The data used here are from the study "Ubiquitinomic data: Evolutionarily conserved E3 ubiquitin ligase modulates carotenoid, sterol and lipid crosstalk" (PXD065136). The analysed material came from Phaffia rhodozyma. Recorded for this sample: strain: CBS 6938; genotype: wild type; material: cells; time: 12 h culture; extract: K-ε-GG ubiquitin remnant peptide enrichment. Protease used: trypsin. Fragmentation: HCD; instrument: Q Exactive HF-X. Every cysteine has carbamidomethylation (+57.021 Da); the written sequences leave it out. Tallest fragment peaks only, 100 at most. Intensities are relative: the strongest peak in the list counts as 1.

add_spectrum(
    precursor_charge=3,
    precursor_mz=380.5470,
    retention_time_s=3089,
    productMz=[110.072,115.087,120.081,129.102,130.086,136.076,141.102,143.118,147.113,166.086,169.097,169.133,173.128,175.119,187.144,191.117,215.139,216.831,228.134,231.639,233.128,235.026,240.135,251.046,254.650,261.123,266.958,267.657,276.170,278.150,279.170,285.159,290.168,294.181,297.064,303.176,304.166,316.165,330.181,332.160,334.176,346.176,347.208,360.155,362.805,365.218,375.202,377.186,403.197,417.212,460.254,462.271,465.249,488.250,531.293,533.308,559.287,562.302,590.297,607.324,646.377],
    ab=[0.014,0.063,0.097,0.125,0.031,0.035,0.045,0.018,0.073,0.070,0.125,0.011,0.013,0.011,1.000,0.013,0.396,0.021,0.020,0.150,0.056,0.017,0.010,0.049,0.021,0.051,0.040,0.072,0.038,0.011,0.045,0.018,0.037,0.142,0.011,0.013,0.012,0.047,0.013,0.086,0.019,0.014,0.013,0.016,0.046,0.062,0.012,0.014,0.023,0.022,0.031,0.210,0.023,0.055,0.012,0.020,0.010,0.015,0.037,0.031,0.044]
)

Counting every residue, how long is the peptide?
10 residues in total.

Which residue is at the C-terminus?
It is lysine (K).

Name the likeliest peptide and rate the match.
1) FKPYAAPAFK, probability 99%

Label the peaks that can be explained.
m/z 120.081: immonium F
m/z 129.102: y1-H2O
m/z 130.086: y1-NH3
m/z 136.076: immonium Y
m/z 147.113: y1
m/z 231.639: y4(2+)
m/z 240.135: internal AAP
m/z 276.170: b2
m/z 294.181: y2
m/z 304.166: b5(2+)
m/z 316.165: internal PAF
m/z 332.160: internal PYA
m/z 347.208: y3-H2O
m/z 365.218: y3
m/z 403.197: internal PYAA
m/z 460.254: internal KPYA
m/z 462.271: y4
m/z 533.308: y5
m/z 590.297: b5-NH3
m/z 607.324: b5

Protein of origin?
Uncharacterized protein (A0A0F7SS99), residues 66 to 75.

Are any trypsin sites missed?
No missed cleavages.

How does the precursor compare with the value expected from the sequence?
By calculation the m/z is 380.5464, which means an error of +1.4 ppm.

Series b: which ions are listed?
b2 and b5.